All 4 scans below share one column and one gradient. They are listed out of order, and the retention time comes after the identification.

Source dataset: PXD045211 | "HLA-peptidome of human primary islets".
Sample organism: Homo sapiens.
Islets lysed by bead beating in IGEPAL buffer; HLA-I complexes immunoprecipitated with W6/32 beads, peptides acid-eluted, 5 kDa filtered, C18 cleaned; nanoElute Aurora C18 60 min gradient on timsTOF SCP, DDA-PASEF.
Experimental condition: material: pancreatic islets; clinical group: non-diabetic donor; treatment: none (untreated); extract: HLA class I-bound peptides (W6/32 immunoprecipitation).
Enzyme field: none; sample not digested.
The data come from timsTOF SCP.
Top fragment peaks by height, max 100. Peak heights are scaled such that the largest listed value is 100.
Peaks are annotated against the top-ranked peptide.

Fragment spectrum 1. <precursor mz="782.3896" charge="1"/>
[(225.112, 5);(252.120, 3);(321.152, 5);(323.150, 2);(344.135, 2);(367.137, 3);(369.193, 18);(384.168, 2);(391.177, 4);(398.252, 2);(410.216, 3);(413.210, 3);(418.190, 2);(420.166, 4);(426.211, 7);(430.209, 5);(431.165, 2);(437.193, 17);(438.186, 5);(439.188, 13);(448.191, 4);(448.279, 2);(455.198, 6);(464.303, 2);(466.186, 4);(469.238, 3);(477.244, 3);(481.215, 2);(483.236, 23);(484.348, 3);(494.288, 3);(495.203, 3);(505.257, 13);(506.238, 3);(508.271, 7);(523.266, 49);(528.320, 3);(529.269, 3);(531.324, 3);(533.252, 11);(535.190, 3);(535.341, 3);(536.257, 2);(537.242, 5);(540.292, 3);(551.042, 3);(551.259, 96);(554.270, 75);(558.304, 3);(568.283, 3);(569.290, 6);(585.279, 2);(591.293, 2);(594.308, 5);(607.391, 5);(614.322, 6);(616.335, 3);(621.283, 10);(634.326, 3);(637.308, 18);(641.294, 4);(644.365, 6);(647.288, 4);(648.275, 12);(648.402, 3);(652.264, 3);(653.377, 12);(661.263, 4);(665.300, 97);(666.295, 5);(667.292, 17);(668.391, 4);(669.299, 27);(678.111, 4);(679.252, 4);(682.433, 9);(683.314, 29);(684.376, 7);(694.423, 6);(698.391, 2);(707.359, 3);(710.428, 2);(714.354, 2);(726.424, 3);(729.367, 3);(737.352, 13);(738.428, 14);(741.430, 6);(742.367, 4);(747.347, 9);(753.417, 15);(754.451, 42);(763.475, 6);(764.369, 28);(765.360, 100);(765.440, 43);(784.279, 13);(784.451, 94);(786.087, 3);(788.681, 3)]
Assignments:
m/z 323.150: int. AGGH
m/z 369.193: y3
m/z 426.211: y4
m/z 483.236: y5
m/z 523.266: a6
m/z 533.252: b6-H2O
m/z 537.242: y6-NH3
m/z 551.259: b6
m/z 554.270: y6
m/z 637.308: a7
m/z 647.288: b7-H2O
m/z 648.275: b7-NH3
m/z 652.264: y7-NH3
m/z 665.300: b7
m/z 666.295: b7 isotope
m/z 669.299: y7
m/z 764.369: precursor-H2O
m/z 765.360: precursor-NH3
Call: LDAGGHNV
Estimated confidence: 0.99
RT (min): 22.1

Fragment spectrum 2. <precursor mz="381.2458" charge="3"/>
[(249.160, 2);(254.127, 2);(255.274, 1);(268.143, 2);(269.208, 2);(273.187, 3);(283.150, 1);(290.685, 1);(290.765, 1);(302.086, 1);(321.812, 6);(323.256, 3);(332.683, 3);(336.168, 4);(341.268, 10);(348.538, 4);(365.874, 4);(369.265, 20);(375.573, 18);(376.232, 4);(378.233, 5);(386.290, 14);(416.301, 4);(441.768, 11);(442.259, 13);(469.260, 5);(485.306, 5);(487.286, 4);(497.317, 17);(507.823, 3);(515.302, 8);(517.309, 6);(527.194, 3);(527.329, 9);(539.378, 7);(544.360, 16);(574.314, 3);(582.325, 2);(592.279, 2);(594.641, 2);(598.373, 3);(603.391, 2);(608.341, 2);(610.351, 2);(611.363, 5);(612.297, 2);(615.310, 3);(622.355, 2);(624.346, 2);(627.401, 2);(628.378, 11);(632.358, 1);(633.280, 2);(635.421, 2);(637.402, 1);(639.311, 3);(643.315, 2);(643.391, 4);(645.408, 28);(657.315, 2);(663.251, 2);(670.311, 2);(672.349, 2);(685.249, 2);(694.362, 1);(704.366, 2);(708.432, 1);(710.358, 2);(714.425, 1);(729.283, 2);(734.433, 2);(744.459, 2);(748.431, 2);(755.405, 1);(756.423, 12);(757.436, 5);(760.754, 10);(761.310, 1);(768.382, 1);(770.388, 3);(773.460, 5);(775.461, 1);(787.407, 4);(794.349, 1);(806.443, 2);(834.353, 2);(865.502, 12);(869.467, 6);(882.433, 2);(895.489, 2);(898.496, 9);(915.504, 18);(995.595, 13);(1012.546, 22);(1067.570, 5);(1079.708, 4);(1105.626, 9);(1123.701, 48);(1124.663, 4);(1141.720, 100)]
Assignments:
m/z 249.160: b4^2
m/z 290.685: b5-H2O^2
m/z 341.268: a3
m/z 369.265: b3
m/z 375.573: precursor-NH3^3
m/z 378.233: y6-H2O^2
m/z 416.301: y3
m/z 441.768: b7^2
m/z 497.317: b4
m/z 527.329: y4-NH3
m/z 544.360: y4
m/z 598.373: b5
m/z 627.401: y5-H2O
m/z 628.378: y5-NH3
m/z 645.408: y5
m/z 708.432: b6-H2O
m/z 756.423: y6-NH3
m/z 757.436: y6-NH3 isotope
m/z 773.460: y6
m/z 865.502: b7-NH3
m/z 995.595: b8
m/z 1141.720: precursor
Call: RLVQTQRLK
Estimated confidence: 0.99
RT (min): 6.3

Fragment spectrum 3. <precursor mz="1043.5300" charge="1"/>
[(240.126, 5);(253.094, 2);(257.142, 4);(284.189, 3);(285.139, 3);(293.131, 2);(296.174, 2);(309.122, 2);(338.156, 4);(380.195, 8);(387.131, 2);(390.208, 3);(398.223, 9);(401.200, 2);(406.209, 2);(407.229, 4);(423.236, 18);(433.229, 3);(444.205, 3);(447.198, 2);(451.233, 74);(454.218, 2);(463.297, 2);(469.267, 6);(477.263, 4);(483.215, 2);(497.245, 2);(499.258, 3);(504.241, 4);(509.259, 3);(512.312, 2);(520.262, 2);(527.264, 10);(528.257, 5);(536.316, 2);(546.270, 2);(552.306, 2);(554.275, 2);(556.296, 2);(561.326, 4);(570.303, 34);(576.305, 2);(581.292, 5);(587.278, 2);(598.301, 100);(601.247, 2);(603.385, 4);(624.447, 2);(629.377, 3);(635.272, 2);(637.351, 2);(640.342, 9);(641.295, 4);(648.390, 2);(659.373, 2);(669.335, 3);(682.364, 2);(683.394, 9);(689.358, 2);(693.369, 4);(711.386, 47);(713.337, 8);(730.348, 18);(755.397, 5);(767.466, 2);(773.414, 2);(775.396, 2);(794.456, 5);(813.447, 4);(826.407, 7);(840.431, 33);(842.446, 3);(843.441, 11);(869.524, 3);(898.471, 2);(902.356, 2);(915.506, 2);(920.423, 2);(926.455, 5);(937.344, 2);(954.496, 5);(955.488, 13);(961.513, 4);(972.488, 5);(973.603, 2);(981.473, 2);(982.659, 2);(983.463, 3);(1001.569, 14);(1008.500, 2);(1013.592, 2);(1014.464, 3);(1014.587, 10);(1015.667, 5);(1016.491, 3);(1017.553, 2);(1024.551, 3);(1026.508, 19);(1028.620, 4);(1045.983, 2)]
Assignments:
m/z 257.142: int. HF-CO
m/z 285.139: int. HF
m/z 380.195: int. EIH
m/z 390.208: int. FLE
m/z 398.223: int. IHF
m/z 423.236: a4
m/z 451.233: b4
m/z 504.241: int. FLEN
m/z 527.264: int. EIHF
m/z 570.303: a5
m/z 598.301: b5
m/z 683.394: a6
m/z 693.369: b6-H2O
m/z 711.386: b6
m/z 713.337: y6-NH3
m/z 730.348: y6
m/z 826.407: y7-NH3
m/z 840.431: b7
m/z 843.441: y7
m/z 972.488: y8
Call: AEIHFLENA
Estimated confidence: 0.99
RT (min): 40.8

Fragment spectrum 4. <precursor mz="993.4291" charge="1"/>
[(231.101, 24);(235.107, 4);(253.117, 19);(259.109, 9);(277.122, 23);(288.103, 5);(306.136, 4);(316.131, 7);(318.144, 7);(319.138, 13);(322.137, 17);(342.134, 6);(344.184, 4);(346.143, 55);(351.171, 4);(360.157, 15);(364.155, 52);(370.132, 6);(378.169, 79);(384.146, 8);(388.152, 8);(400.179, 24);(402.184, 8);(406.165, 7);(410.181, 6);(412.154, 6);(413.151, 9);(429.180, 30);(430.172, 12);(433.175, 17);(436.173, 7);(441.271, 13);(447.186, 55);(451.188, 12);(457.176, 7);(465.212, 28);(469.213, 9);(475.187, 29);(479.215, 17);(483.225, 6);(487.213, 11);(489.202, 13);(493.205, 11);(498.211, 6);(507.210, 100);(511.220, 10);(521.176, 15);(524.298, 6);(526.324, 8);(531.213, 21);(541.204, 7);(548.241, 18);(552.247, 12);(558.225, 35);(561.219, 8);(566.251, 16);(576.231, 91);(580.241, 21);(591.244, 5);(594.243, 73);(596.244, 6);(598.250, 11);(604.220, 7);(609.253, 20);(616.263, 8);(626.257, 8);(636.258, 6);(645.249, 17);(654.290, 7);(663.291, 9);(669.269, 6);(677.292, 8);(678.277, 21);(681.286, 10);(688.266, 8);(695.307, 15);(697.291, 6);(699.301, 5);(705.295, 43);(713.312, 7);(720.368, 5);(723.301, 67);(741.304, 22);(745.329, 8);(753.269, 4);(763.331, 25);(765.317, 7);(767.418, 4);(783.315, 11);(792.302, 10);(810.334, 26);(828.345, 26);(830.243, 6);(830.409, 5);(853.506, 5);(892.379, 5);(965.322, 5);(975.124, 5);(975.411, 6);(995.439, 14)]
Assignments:
m/z 231.101: b2
m/z 235.107: y2-H2O
m/z 253.117: y2
m/z 322.137: int. SFS
m/z 346.143: int. FES-H2O
m/z 364.155: int. FES
m/z 378.169: b3
m/z 388.152: int. EFE-H2O
m/z 400.179: y3
m/z 406.165: int. EFE
m/z 451.188: int. ESFS
m/z 469.213: y4-H2O
m/z 479.215: a4
m/z 487.213: y4
m/z 489.202: b4-H2O
m/z 507.210: b4
m/z 511.220: int. FESF
m/z 566.251: a5
m/z 576.231: b5-H2O
m/z 594.243: b5
m/z 598.250: y5-H2O
m/z 616.263: y5
m/z 713.312: a6
m/z 723.301: b6-H2O
m/z 741.304: b6
m/z 745.329: y6-H2O
m/z 763.331: y6
m/z 810.334: b7-H2O
m/z 828.345: b7
m/z 892.379: y7
m/z 975.411: precursor-H2O
Call: TEFESFSF
Estimated confidence: 0.99
RT (min): 59.9